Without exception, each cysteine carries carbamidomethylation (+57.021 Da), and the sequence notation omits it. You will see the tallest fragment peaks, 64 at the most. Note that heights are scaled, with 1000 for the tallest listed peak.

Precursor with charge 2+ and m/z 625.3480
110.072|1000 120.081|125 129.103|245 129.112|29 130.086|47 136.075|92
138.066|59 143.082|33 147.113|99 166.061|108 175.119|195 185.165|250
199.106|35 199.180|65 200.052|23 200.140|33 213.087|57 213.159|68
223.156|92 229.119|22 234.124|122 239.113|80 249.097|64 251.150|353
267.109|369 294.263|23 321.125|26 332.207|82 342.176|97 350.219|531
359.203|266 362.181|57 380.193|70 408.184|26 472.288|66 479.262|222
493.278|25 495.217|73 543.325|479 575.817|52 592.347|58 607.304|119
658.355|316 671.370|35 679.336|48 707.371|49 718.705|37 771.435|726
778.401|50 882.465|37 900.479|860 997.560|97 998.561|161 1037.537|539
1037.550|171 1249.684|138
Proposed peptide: VLHELDALPSR
Conf.: near certain
Other contenders: none
PTMs: none
Calculated mass: 1248.6826 Da
Precursor mass error: -1.0 ppm
Share of listed intensity explained: 79%
From protein: Glutamate decarboxylase (LOC100831298, I1GNX4)
Location: 442-452
Taxon: Brachypodium distachyon
Order taken from the database: P9-S10
Assignments:
110.072 Imm-H
175.119 y1
185.165 a2
213.159 b2
223.156 internal LH-CO
229.119 internal LD
239.113 internal HE-CO
249.097 internal HE-H2O
251.150 internal LH
267.109 internal HE
332.207 b3-H2O
342.176 y3-NH3
350.219 b3
359.203 y3
362.181 internal LHE-H2O
380.193 internal LHE
472.288 y4
479.262 b4
493.278 internal LHEL
495.217 internal HELD
543.325 y5
575.817 y10^2
592.347 b5
658.355 y6
707.371 b6
771.435 y7
778.401 b7
882.465 y8-H2O
900.479 y8
1037.537 y9
1249.684 precursor

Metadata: The sample comes from Brachypodium distachyon. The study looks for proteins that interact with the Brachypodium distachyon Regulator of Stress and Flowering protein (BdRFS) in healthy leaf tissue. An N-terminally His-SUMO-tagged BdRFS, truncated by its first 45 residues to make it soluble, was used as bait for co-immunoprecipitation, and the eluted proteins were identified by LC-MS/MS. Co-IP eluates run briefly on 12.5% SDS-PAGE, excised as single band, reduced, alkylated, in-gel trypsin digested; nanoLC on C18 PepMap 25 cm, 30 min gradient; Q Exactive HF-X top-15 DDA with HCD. Experimental condition: material: leaf; health: healthy; extract: co-immunoprecipitation eluate, in-gel trypsin digest. Digestion was done with trypsin. The peak lists were processed by MaxQuant, which moves fragments of known charge to their 1+ m/z.